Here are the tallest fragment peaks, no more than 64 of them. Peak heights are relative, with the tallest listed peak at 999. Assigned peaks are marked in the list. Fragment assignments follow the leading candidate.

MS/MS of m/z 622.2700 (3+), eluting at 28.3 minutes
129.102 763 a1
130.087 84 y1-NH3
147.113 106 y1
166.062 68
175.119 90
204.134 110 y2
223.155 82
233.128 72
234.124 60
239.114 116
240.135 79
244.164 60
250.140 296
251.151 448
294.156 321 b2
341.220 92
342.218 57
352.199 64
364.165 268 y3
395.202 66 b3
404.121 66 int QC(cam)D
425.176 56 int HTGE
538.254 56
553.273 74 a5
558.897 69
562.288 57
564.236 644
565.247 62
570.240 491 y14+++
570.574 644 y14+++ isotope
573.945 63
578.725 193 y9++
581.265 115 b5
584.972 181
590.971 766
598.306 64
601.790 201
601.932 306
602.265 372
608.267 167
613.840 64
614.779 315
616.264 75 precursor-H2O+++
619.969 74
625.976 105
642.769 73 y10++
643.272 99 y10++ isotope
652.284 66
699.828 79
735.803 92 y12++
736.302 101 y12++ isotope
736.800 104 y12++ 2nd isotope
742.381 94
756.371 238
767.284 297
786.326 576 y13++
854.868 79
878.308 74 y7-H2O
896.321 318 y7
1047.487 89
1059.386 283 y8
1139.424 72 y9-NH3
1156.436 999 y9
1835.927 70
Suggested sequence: (carb)-IHTGEKPYQC(cam)DEC(cam)GK, probability 99%
Formula: C76H117N23O28S2
Bonds covered: 10 of 14
Precursor neutral mass: 1863.788 Da
Residues whose order the peaks leave open: G4-E5, Q9-E12

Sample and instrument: The sample originates from Homo sapiens. The sample: strain: U2OS; treatment: hydroxyurea; time: 24 h; extract: His10-SUMO-2 conjugate purification (denaturing). Protease used: trypsin. The method of fragmentation was HCD.